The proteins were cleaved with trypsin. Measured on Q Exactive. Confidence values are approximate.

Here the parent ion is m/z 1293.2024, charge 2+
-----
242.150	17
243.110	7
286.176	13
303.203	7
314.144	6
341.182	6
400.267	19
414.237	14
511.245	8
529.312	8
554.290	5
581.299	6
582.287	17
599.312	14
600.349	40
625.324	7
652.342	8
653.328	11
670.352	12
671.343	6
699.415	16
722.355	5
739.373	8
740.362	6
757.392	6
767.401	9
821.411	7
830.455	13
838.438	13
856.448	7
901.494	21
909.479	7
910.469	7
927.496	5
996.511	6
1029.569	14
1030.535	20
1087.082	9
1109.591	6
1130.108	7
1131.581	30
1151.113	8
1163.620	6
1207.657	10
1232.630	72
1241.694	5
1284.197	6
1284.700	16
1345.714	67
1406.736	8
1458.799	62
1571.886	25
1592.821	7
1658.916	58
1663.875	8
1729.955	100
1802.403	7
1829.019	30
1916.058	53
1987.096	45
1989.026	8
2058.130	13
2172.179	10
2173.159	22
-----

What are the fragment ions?
400.27 y3
529.31 y4
600.35 y5
699.42 y6
830.46 y7
901.49 y8
1030.54 y9
1131.58 y10
1232.63 y11
1345.71 y12
1458.80 y13
1571.89 y14
1658.92 y15
1729.96 y16
1829.02 y17
1916.06 y18
1987.10 y19
2058.13 y20
1029.57 y20^2
2172.18 y21
286.18 b3
414.24 b4
599.31 b6
670.35 b7
757.39 b8
856.45 b9
927.50 b10
581.30 b6-H2O
582.29 b6-NH3
652.34 b7-H2O
653.33 b7-NH3
739.37 b8-H2O
740.36 b8-NH3
838.44 b9-H2O
909.48 b10-H2O
910.47 b10-NH3
996.51 b11-H2O
1109.59 b12-H2O
1284.20 p-H2O^2
1284.70 p-NH3^2
242.15 internal-LQ
243.11 internal-QN
314.14 internal-QNA

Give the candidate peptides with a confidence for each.
TALQNAASVASLLLTTEAMVAERPK
Confidence in the match: firm, 99%

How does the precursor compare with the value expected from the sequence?
From the calculated m/z, 1293.2020, an error of +0.3 ppm follows.

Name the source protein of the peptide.
Chaperonin GroEL 1 (groEL1, Q1D3Y5), residues 501 to 525.

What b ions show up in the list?
b3, b4, b6, b7, b8, b9 and b10.